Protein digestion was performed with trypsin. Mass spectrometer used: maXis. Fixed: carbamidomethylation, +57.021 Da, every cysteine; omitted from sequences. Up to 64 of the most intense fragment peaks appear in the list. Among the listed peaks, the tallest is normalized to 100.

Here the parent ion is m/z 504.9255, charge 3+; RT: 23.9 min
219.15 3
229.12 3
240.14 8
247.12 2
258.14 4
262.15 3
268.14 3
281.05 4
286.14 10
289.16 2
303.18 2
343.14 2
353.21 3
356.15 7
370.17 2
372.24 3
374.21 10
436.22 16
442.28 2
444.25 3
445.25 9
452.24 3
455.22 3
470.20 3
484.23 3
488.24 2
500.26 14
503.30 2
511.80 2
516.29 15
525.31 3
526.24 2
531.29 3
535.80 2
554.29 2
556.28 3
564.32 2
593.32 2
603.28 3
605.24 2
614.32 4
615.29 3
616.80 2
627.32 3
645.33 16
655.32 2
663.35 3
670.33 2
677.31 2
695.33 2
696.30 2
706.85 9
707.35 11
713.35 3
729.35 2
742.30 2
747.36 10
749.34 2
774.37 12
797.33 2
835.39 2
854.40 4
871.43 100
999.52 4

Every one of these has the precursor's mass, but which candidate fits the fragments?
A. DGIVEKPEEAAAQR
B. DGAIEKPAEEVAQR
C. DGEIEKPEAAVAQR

(A)
Series b and y, matched ions: 12 for A, 3 for B and 2 for C.

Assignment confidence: 0.99
What each peak is: y_8 = 871.43, y_8^2 = 436.22, y_6 = 645.33, y_5 = 516.29, y_9^2 = 500.26, y_7 = 774.37, y_3 = 374.21, b_3 = 286.14, y_4 = 445.25, PEE internal = 356.15, y_9 = 999.52, y_11^2 = 614.32, a_3 = 258.14, y_8-17 = 854.40, VE internal = 229.12, y_10-17^2 = 556.28, y_6-18 = 627.32, y_2 = 303.18